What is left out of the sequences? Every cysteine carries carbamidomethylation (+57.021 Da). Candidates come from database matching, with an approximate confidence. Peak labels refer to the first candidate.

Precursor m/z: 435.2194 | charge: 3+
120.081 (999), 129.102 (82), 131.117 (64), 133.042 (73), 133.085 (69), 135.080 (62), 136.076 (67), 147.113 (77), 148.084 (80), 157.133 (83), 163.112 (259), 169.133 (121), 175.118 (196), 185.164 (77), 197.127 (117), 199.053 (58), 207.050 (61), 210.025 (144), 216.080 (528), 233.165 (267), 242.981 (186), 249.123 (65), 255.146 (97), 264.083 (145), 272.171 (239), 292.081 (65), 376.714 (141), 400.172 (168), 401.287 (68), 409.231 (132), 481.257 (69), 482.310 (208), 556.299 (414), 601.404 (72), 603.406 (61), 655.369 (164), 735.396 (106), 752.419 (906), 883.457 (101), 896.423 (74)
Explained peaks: y1 +R = 175.12; y2 +P = 272.17; y3 +H = 409.23; y4 +F = 556.30; y5 +V = 655.37; y6 +P = 752.42; y6^2 = 376.71; y7 +M = 883.46; y2-NH3 = 255.15; y6-NH3 = 735.40; a2 = 233.17; int. PV-CO = 169.13; int. PV = 197.13; int. CM-CO = 264.08; int. CM = 292.08; int. PVFH = 481.26; imm. F = 120.08; imm. C(cam) = 133.04
Sequence: FLCMPVFHPR - 99%
Modifications: only the fixed ones
Formula: C61H90N16O12S2
Calculated monoisotopic mass: 1302.6366 Da
Precursor error: -0.1 ppm
Matched intensity: 62%
Cleavages seen: 7 of 9
Source protein: Protein arginine N-methyltransferase 5 (PRMT5, O14744)
Position in protein: 40-49
Species: Homo sapiens
Termini: one end was not made by the enzyme
Order taken from the database: F1-C3

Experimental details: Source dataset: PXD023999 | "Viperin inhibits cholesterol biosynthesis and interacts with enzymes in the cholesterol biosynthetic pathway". Derived from Homo sapiens. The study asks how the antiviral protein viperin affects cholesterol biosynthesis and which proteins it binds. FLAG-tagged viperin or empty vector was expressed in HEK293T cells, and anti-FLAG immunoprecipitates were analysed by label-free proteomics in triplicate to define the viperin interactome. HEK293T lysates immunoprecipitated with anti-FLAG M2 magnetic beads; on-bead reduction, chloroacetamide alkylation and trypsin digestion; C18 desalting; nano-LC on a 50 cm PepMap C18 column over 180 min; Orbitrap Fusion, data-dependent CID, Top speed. Sample details: strain: HEK293T; material: cells; genotype: 3x-FLAG empty vector; treatment: anti-FLAG pull-down; extract: anti-FLAG immunoprecipitation. enzyme=trypsin. Instrument and fragmentation method: Orbitrap Fusion, HCD.